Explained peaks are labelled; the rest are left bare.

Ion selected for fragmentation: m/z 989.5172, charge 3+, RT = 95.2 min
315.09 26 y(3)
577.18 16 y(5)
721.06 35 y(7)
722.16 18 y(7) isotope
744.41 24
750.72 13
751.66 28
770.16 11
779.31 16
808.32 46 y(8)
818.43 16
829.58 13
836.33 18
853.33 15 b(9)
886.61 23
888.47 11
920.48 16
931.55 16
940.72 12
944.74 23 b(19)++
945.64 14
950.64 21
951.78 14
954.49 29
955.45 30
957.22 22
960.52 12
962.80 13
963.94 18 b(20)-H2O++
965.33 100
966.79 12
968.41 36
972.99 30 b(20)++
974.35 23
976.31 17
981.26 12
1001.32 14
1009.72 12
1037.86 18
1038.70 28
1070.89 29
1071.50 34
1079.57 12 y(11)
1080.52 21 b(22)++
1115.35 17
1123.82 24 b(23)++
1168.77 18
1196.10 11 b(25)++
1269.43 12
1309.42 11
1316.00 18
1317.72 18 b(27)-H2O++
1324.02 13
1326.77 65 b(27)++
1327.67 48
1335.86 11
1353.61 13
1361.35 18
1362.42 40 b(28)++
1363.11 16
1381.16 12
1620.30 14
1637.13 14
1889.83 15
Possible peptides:
  (+57.02)-LGAPISSGLSDLFDLTSGVGTLSGSYVAPK (prob. 30%)
Precursor neutral mass: 2965.530 Da

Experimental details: For digestion, trypsin was used. Precursor fragmentation: CID. The fragment scans are low resolution (about ±0.5 m/z).